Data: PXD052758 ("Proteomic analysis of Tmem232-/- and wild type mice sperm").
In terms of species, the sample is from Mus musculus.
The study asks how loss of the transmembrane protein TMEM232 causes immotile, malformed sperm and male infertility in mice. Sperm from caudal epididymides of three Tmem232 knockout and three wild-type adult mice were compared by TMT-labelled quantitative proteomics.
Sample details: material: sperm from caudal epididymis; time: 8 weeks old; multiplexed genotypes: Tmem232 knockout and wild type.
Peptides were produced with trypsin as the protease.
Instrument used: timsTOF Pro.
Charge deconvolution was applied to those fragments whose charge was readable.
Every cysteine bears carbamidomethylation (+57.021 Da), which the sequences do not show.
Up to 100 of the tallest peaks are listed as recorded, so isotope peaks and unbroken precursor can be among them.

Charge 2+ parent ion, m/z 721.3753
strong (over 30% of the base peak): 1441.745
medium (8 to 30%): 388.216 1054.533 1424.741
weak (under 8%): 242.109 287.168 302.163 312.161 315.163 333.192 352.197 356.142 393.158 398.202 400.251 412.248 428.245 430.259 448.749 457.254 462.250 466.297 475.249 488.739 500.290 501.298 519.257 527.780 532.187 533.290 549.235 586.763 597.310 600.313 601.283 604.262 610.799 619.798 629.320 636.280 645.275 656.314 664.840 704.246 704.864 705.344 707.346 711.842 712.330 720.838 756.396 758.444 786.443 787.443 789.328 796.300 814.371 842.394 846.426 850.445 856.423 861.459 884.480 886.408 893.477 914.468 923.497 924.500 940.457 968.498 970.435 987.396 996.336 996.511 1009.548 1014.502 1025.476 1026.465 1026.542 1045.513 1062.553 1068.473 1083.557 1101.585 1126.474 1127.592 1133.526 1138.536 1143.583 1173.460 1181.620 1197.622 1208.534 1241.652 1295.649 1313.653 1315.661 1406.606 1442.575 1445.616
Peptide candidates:
- KGEITGTVHMPSGK (confidence 0.99)
Modifications: none; Molecular formula: C61H104N18O20S; Share of listed intensity explained: 66%; Bonds covered: 8 of 13; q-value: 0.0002; Protein match: Filamin-B (Flnb, Q80X90); Residues whose order the peaks leave open: G2-E3, T5-G6, T7-V8, P11-G13
Assignments:
mz,ion
287.168,a3
315.163,b3
388.216,y4
428.245,b4
462.250,b9^2
519.257,y5
527.780,b10^2
610.799,b12-18^2
656.314,y6
758.444,a8
786.443,b8
856.423,y8
923.497,b9
996.511,y10-18
1014.502,y10
1026.542,a10
1054.533,b10
1127.592,y11
1295.649,b13
1313.653,y13
1441.745,precursor